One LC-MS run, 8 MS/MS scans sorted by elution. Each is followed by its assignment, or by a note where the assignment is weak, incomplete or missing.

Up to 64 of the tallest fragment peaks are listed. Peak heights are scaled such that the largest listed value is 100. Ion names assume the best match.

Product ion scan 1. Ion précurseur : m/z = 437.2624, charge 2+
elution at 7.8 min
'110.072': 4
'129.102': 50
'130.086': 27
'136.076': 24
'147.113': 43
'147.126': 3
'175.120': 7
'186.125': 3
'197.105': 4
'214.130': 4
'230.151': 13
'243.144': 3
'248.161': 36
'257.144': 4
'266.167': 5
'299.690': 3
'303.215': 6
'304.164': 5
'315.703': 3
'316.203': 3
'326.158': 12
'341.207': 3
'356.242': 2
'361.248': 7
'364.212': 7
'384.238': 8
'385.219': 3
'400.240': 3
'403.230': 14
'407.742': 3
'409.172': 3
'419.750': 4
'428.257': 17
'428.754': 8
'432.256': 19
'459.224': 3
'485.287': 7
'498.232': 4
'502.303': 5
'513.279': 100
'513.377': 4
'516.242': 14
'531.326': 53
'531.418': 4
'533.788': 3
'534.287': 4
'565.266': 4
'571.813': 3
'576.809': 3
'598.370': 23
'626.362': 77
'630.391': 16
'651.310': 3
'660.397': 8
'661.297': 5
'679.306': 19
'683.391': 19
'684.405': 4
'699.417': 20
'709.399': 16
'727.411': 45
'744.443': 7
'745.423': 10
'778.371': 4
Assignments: 513.279 b5, 626.362 b6, 129.102 y1-H2O, 727.411 b7, 147.113 y1, 248.161 y2, 130.086 y1-NH3, 598.370 a6, 699.417 a7, 428.257 prec-H2O^2+, 709.399 b7-H2O, 230.151 y2-H2O, 660.397 y6, 428.754 prec-NH3^2+, 384.238 b4, 364.212 b7^2+, 361.248 y3, 485.287 a5, 214.130 b2, 257.144 b5^2+, 197.105 b2-NH3, 400.240 y7-NH3^2+, 356.242 a4
Match: GRAVEITK (likely, 70%)
Probably mixed in: GGKTDGYVVERK (3+), giving 243.144 b3, 303.215 y2, 432.256 y3, 459.224 b5, 516.242 b6, 531.326 y4, 630.391 y5, 679.306 b7, 778.371 b8

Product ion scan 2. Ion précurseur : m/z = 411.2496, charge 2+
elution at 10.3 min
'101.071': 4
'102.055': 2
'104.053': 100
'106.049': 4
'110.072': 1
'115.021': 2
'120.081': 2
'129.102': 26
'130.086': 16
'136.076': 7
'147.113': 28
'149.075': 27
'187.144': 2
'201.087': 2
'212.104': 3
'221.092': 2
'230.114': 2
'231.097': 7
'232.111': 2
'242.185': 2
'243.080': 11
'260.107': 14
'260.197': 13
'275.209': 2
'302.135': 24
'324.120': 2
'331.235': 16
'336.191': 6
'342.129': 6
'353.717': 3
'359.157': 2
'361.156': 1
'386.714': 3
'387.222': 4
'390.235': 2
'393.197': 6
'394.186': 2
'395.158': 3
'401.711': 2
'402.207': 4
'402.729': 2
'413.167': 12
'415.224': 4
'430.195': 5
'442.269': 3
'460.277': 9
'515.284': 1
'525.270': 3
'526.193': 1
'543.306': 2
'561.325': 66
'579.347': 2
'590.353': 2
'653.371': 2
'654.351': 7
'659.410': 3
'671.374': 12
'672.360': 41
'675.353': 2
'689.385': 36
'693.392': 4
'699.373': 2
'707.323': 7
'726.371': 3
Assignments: 147.113 y1, 129.102 y1-H2O, 130.086 y1-NH3, 693.392 y6, 579.347 y5, 120.081 imm. F, 402.729 prec-NH3^2+
Match: KNLATFK (possible, 40%)
Probably mixed in: MQTEALK (2+), giving 260.107 b2, 260.197 y2, 331.235 y3, 361.156 b3, 460.277 y4, 561.325 y5, 689.385 y6

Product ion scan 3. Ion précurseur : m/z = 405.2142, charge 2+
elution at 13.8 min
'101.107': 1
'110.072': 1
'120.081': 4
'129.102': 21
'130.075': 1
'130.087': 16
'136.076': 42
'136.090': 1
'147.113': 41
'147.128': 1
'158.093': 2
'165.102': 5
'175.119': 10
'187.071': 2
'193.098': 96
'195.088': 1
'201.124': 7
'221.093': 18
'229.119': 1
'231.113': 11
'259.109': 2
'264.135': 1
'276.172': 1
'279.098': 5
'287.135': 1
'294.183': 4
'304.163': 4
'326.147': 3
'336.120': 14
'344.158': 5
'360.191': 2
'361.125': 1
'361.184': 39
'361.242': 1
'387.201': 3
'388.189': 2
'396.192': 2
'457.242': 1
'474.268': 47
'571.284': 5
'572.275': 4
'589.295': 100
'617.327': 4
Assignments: -
Match: no confident match

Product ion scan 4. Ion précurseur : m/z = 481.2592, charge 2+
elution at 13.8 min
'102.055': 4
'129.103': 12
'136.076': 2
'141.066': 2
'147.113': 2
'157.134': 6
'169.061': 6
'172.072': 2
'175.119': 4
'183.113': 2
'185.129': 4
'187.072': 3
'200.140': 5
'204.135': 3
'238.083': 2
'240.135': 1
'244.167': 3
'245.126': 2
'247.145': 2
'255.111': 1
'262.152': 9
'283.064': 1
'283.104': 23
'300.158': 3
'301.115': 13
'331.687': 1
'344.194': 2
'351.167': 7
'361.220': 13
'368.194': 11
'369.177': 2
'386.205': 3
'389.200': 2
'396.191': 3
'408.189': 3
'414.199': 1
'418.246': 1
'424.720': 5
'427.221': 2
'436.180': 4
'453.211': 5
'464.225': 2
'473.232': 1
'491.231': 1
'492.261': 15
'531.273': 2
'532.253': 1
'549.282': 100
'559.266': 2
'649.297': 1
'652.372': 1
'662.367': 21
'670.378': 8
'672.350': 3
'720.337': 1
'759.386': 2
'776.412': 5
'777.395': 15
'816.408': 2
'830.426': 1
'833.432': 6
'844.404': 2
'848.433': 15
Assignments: 549.282 y4, 662.367 y5, 848.433 y7, 777.395 y6, 129.103 y1-H2O, 157.134 a2, 424.720 y7^2+, 185.129 b2, 300.158 b3, 531.273 y4-H2O, 389.200 y6^2+, 759.386 y6-H2O, 147.113 y1, 331.687 y5^2+, 532.253 y4-NH3, 418.246 y3, 830.426 y7-H2O
Match: IADLMRDK (probable, 90%)
Error: -2.5 ppm
Cleavages seen: 6 of 7
Protein: Small ribosomal subunit protein uS11 (rps11, Q6LXM9)
Organism: Methanococcus maripaludis
Probably mixed in: EGNIGMVSR (2+), giving 175.119 y1, 187.072 b2, 262.152 y2, 301.115 b3, 361.220 y3, 414.199 b4, 492.261 y4, 776.412 y7, 833.432 y8

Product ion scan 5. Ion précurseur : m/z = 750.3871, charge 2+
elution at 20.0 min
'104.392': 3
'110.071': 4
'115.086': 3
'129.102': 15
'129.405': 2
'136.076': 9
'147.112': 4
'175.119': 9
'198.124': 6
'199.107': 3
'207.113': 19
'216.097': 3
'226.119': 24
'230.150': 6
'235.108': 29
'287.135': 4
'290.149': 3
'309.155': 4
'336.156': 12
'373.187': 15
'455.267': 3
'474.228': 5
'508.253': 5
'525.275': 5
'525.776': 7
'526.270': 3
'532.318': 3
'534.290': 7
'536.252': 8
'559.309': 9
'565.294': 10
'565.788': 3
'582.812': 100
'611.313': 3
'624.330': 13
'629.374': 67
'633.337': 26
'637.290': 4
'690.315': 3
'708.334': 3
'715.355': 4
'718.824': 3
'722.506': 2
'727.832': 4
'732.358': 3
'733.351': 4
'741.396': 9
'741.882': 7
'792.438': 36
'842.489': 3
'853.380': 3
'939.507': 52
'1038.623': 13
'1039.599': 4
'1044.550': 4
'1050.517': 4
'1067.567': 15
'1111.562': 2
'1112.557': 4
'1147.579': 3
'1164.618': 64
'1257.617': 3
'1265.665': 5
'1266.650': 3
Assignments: -
Match: no confident match

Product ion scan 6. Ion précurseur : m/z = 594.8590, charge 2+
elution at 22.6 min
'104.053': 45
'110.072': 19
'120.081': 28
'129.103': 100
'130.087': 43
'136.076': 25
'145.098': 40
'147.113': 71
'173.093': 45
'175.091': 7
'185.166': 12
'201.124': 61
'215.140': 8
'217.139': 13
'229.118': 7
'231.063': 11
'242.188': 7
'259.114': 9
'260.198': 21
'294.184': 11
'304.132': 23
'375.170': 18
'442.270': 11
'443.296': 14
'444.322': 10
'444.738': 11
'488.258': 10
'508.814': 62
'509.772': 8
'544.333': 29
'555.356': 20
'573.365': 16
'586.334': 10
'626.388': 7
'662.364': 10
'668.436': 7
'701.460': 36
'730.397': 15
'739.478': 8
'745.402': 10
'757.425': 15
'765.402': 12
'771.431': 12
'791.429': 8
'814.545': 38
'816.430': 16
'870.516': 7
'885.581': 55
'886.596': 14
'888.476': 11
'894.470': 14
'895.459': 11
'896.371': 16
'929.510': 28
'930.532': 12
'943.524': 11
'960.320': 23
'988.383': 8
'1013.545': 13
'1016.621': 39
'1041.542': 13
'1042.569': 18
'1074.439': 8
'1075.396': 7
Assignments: -
Match: no reliable match

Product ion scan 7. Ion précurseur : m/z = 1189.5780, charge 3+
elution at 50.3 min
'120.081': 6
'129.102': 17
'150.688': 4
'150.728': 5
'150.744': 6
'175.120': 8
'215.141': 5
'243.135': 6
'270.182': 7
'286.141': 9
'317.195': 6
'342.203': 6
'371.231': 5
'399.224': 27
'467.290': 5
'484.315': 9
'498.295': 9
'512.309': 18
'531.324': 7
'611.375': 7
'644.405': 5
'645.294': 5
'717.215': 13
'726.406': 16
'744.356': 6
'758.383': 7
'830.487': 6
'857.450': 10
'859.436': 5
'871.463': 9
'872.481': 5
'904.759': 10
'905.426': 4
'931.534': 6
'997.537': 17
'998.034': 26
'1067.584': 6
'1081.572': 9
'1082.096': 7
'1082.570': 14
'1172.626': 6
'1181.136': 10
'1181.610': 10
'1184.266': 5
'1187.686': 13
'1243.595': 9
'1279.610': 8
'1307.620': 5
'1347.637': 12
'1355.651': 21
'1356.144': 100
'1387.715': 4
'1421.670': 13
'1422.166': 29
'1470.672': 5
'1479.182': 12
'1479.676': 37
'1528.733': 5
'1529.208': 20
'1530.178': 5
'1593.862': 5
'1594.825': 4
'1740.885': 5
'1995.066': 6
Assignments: -
Match: no confident match

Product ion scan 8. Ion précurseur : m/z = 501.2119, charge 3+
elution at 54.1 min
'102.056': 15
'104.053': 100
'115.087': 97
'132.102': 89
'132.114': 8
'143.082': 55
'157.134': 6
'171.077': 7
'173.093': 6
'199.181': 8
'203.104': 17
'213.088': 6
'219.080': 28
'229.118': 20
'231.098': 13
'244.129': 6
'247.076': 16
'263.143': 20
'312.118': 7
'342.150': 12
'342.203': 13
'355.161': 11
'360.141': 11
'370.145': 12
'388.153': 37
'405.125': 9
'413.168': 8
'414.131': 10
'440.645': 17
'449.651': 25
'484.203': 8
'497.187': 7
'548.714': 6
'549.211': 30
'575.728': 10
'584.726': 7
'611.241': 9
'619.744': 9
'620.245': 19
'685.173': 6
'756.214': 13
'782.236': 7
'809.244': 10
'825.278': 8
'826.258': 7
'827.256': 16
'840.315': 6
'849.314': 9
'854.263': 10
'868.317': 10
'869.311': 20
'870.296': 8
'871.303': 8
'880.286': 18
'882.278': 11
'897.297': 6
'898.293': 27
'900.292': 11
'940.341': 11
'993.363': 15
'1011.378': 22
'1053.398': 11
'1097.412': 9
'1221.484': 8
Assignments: -
Match: not identified

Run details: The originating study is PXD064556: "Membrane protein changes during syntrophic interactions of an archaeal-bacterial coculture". Organisms in this study: Nitratidesulfovibrio vulgaris str. Hildenborough and Methanococcus maripaludis S2. The sample: treatment: monoculture; material: whole cells; medium: CCMA medium, anaerobic, 37 °C; time: stationary phase. Proteins were cut into peptides with trypsin. Precursors were fragmented using HCD; instrument: Orbitrap Exploris 480.